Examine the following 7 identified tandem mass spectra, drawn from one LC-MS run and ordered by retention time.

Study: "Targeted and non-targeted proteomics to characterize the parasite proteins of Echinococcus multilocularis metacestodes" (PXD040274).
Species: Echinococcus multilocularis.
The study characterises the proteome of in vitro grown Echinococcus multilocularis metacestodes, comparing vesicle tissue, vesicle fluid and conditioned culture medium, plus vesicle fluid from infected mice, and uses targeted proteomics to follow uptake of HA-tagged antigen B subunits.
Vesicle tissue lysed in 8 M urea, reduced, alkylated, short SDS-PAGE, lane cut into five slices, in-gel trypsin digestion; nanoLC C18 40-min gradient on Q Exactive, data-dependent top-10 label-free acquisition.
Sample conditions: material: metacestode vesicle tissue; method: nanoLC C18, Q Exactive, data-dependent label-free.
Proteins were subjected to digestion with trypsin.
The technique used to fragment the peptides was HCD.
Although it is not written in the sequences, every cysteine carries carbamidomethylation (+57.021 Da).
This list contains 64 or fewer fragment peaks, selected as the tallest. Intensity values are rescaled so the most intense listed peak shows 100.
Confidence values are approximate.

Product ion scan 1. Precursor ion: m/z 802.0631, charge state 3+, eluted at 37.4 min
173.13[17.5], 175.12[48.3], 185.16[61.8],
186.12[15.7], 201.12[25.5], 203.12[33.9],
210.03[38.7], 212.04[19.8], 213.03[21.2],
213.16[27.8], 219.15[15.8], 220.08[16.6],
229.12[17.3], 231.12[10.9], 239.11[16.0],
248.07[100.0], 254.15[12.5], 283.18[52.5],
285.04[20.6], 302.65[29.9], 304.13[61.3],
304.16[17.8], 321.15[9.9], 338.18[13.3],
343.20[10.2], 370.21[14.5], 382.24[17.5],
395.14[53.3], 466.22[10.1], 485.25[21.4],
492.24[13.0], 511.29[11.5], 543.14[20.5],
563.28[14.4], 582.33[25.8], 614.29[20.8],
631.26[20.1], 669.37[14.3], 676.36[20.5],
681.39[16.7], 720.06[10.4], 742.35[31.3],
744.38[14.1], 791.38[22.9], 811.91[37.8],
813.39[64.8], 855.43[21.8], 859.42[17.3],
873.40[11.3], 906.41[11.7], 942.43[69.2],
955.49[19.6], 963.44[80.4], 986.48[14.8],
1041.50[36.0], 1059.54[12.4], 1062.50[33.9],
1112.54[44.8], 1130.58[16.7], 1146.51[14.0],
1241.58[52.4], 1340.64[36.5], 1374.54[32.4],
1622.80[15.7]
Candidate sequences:
  SCFVSLSPGKVEAVEAQEFYR via the M+1 peak | 0.99
Molecular formula: C107H163N27O34S; Theoretical neutral mass: 2402.1576 Da; Cleavages seen: 16 of 20; Source protein: Beta centractin (EmuJ_000994000, A0A068YIV9); Measured neutral mass: 2403.167 Da (M+1 peak)
Fragment annotation:
b_2	248.07
y_7	942.43
y_6	813.39
b_3	395.14
internal-PGK	283.18
y_10	1241.58
y_1	175.12
y_9	1112.54
y_14(2+)	811.91
y_11	1340.64
y_8	1041.50
y_5	742.35
internal-PGKVEA	582.33
internal-SL	201.12
y_15(2+)	855.43
y_3	485.25
y_4	614.29
y_17(2+)	955.49
internal-SL-CO	173.13
internal-PGKV	382.24
internal-VE	229.12
a_2	220.08
internal-GK	186.12
internal-SPGK	370.21
y_2	338.18
internal-PGKVE	511.29
y_2-NH3	321.15

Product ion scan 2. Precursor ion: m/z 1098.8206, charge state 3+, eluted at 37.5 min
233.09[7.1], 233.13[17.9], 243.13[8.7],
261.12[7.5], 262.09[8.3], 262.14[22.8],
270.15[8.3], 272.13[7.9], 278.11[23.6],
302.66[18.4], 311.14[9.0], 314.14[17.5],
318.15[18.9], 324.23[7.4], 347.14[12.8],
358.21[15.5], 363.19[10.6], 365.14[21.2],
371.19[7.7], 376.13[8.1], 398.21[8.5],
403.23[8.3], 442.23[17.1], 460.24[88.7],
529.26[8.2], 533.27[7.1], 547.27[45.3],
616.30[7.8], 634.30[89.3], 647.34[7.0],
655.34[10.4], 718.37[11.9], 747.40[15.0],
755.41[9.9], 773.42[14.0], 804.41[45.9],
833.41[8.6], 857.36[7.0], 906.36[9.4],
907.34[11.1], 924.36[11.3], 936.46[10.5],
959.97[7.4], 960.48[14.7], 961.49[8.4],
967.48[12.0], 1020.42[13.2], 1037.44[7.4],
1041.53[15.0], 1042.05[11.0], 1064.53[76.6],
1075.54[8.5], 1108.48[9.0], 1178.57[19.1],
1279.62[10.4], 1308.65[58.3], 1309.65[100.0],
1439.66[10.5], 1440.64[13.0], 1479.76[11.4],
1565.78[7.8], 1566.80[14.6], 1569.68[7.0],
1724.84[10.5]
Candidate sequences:
  YNSMGGDQALAEAQSSLECTNPYGISSPTDK via the M+3 peak | 0.95
Molecular formula: C136H211N37O54S2; Theoretical neutral mass: 3290.4344 Da; Cleavages seen: 17 of 30; Source protein: Thyroid hormone receptor interactor 10 (EmuJ_000125900, A0A087VYS2); Measured neutral mass: 3293.440 Da (M+3 peak)
Fragment annotation:
y_6	634.30
y_4	460.24
y_10	1064.53
y_8	804.41
y_5	547.27
b_2	278.11
y_2	262.14
b_3	365.14
y_11	1178.57
internal-PYG	318.15
internal-PY-CO	233.13
internal-PTD	314.14
y_4-H2O	442.23
y_7	747.40
b_10-NH3	1020.42
b_3-H2O	347.14
y_9	967.48
b_9	924.36
b_9-NH3	907.34
y_3	363.19
y_13	1439.66
y_12	1279.62
b_11	1108.48
internal-LE	243.13
internal-CT	262.09
y_5-H2O	529.26
internal-CTN	376.13
internal-AEA	272.13
y_6-H2O	616.30
internal-PY	261.12
b_10	1037.44

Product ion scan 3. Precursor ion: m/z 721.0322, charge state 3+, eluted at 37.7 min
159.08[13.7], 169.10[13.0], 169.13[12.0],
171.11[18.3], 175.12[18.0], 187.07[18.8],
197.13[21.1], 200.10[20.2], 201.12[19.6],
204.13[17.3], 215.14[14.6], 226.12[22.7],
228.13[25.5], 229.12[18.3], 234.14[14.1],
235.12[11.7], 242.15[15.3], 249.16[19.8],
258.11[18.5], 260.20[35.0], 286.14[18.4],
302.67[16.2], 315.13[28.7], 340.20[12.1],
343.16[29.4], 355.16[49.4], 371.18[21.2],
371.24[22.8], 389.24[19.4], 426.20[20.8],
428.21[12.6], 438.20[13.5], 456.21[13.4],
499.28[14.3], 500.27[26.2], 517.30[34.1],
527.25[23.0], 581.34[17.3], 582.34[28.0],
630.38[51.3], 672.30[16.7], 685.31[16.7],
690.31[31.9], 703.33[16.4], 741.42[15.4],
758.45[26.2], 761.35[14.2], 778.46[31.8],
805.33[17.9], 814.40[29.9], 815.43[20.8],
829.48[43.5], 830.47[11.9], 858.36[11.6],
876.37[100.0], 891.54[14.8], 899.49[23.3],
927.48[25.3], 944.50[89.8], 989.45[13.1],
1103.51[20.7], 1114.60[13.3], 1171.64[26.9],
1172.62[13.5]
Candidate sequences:
  APQETYADIGGLDAQIQEIK via the M+1 peak | 0.99
Molecular formula: C94H150N24O34; Theoretical neutral mass: 2159.0746 Da; Cleavages seen: 16 of 19; Source protein: Proteasome 26s subunit subunit 4 atpase (EmuJ_001101900, A0A068YFB3); Measured neutral mass: 2160.075 Da (M+1 peak)
Fragment annotation:
b_8	876.37
y_8	944.50
y_5	630.38
internal-PQE	355.16
y_7	829.48
y_2	260.20
y_4	517.30
b_6	690.31
internal-DIGG	343.16
internal-DAQ	315.13
y_11	1171.64
y_6	758.45
y_4-NH3	500.27
internal-IGG	228.13
y_8-NH3	927.48
b_5	527.25
internal-PQ	226.12
b_4	426.20
b_11	1103.51
internal-AQ	200.10
internal-DI-CO	201.12
y_3	389.24
internal-AD	187.07
internal-QE	258.11
internal-DIG	286.14
internal-IG	171.11
internal-DI	229.12
b_6-H2O	672.30
y_6-NH3	741.42
internal-QI	242.15
y_4-H2O	499.28
b_7	761.35
internal-AD-CO	159.08
internal-PQET	456.21
y_10	1114.60
b_9	989.45
b_2	169.10
internal-LDAQ	428.21
b_8-H2O	858.36

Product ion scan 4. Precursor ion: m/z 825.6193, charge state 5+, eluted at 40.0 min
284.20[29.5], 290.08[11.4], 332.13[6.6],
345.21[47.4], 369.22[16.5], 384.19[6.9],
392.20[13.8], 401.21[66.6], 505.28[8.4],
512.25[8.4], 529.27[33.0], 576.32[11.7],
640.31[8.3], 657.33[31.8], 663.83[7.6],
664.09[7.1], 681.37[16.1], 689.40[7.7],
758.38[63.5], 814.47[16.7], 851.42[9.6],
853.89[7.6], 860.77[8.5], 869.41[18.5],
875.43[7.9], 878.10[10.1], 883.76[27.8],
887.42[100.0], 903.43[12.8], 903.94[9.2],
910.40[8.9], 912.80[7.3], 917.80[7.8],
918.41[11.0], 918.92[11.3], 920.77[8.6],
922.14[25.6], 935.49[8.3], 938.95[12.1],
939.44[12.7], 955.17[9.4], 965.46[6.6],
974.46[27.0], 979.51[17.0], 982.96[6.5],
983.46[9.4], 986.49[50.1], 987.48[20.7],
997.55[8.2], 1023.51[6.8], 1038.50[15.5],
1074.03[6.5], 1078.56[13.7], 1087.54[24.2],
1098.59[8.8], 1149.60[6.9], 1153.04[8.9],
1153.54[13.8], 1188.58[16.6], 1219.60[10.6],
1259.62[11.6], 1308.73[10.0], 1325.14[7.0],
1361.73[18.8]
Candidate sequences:
  KHDIYISCVSHDHNVAAKPFFIALVATTVETQQPER via the M+2 peak | 0.90
Molecular formula: C184H285N51O55S; Theoretical neutral mass: 4121.0793 Da; Cleavages seen: 16 of 35; Source protein: Rab GDP dissociation inhibitor (EmuJ_000767200, A0A068YD19); Measured neutral mass: 4123.060 Da (M+2 peak)
Fragment annotation:
y_7	887.42
y_3	401.21
y_6	758.38
y_8	986.49
y_4	529.27
b_5	657.33
internal-ALV	284.20
b_17(2+)	974.46
b_24(3+)	922.14
y_9	1087.54
y_7-H2O	869.41
y_10	1188.58
b_18(2+)	1038.50
internal-PFF	392.20
b_15(2+)	903.43
b_16(2+)	938.95
internal-PFFIA	576.32
y_11	1259.62
b_25(3+)	955.17
b_22(3+)	860.77
y_4-NH3	512.25
internal-PFFI	505.28
b_5-NH3	640.31
internal-PFFIAL	689.40
b_14(2+)	853.89
y_3-NH3	384.19
b_17-H2O(2+)	965.46

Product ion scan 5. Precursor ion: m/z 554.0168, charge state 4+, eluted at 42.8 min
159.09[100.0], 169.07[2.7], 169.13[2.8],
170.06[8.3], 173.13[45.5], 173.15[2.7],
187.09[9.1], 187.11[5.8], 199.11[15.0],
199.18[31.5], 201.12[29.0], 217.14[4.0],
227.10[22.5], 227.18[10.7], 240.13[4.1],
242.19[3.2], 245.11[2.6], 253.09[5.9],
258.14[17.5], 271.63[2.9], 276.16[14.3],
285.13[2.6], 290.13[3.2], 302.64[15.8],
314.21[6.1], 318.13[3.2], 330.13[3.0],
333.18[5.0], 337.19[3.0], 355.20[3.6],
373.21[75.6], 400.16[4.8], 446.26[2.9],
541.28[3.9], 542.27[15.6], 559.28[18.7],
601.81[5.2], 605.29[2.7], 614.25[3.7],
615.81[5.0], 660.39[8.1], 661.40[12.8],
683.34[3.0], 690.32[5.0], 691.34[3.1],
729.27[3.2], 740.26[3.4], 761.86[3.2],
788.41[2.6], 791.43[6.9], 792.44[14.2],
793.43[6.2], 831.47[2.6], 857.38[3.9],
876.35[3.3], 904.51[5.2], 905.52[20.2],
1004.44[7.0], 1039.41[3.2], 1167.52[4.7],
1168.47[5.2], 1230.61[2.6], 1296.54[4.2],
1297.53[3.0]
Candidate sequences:
  ILKDDVFHDFYEMWPEK via the M+1 peak | 0.99
Molecular formula: C105H146N22O29S; Theoretical neutral mass: 2211.0347 Da; Cleavages seen: 8 of 16; Source protein: Alpha-1,4 glucan phosphorylase (EmuJ_000501500, A0A068XZS0); Measured neutral mass: 2212.038 Da (M+1 peak)
Fragment annotation:
Imm-W	159.09
y_3	373.21
a_2	199.18
internal-PE	227.10
y_4	559.28
y_2-H2O	258.14
b_9(2+)	542.27
internal-PE-CO	199.11
y_2	276.16
b_2	227.18
internal-HD	253.09
y_3(2+)	187.11
b_10(2+)	615.81
y_5	690.32
internal-FHD	400.16
y_4-H2O	541.28
y_9-NH3(2+)	614.25
y_3-H2O	355.20
b_12(2+)	761.86
internal-MW-CO	290.13
internal-LK	242.19
internal-MW	318.13
internal-DDV	330.13
y_4-NH3(2+)	271.63
b_3-H2O(2+)	169.13
internal-FH	285.13
b_10	1230.61
b_7	831.47

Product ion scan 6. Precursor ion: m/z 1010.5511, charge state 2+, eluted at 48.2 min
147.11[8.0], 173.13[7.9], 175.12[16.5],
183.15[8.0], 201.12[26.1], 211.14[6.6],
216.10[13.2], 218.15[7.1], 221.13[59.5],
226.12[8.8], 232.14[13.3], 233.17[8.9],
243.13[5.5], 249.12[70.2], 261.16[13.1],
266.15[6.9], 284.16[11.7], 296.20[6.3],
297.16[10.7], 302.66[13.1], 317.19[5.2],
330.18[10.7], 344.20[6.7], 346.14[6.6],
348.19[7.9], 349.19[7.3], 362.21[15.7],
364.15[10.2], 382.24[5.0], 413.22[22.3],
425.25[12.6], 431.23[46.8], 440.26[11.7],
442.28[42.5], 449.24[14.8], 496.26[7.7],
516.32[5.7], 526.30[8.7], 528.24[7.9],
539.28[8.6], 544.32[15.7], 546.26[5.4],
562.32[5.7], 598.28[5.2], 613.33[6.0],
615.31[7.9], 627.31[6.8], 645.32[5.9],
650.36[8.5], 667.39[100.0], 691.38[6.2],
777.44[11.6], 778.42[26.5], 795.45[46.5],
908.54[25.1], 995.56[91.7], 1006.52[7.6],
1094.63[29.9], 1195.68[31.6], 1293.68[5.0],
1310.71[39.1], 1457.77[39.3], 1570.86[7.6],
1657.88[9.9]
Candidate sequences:
  TFLSLFDTVSIQPQPLGR via the M+1 peak | 0.99
Molecular formula: C93H147N23O27; Theoretical neutral mass: 2018.0837 Da; Cleavages seen: 14 of 17; Source protein: Aldehyde dehydrogenase (A0A068Y8L2); Measured neutral mass: 2019.088 Da (M+1 peak)
Fragment annotation:
y_6	667.39
y_9	995.56
b_2	249.12
a_2	221.13
b_4-H2O	431.23
y_7	795.45
y_4	442.28
y_13	1457.77
y_12	1310.71
y_11	1195.68
y_10	1094.63
y_7-NH3	778.42
internal-LS	201.12
y_8	908.54
y_1	175.12
b_5-H2O	544.32
b_3	362.21
b_4	449.24
y_2	232.14
internal-FL	261.16
y_4-NH3	425.25
internal-FLS-H2O	330.18
internal-FDT	364.15
y_15	1657.88
internal-FL-CO	233.17
internal-QP	226.12
y_6-NH3	650.36
internal-PL-CO	183.15
internal-FLS	348.19
internal-LS-CO	173.13
y_14	1570.86
b_9-H2O	1006.52
b_3-H2O	344.20
internal-FDT-H2O	346.14
internal-PL	211.14
b_6-H2O	691.38
b_5	562.32
y_12-NH3	1293.68

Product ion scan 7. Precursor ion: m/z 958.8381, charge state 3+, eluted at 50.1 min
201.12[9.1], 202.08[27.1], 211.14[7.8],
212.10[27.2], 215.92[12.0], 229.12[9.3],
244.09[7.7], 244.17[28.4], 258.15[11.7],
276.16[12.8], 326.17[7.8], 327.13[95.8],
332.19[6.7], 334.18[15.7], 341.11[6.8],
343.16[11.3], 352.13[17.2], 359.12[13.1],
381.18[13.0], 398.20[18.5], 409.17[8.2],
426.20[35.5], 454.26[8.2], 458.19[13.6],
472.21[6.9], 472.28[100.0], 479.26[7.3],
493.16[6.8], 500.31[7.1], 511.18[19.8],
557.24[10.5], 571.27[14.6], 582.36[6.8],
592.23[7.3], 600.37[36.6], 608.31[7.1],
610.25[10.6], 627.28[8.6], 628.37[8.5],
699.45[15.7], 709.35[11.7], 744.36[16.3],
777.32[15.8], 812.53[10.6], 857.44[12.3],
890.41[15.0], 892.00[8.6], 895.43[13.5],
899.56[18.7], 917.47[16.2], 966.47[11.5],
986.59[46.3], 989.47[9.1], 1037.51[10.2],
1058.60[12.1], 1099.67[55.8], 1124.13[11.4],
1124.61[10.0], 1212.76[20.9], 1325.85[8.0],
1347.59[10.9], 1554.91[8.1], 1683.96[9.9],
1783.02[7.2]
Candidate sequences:
  SNPNDVMGYIVENDLILSSLVKPVEK via the M+1 peak | 0.99
Molecular formula: C127H209N31O42S; Theoretical neutral mass: 2872.4892 Da; Cleavages seen: 16 of 25; Source protein: Ubiquinone biosynthesis monooxygenase COQ6 (EmuJ_000422500, A0A068Y403); Measured neutral mass: 2873.492 Da (M+1 peak)
Fragment annotation:
y_4	472.28
internal-PND	327.13
y_10	1099.67
y_9	986.59
y_5	600.37
internal-PNDV	426.20
internal-NP	212.10
b_2	202.08
y_11	1212.76
b_5-NH3	511.18
y_8	899.56
internal-MGY	352.13
y_6	699.45
internal-GYI	334.18
internal-VEND	458.19
internal-END	359.12
y_2	276.16
y_19(2+)	1058.60
y_2-H2O	258.15
y_20(2+)	1124.13
internal-VEN	343.16
y_7	812.53
b_6-NH3	610.25
internal-PNDVM	557.24
y_15	1683.96
internal-VE	229.12
internal-LS	201.12
b_6	627.28
y_4-H2O	454.26
y_14	1554.91
y_12	1325.85
internal-PVE	326.17
internal-EN	244.09
y_16	1783.02
internal-ENDL	472.21
internal-END-H2O	341.11
y_5-H2O	582.36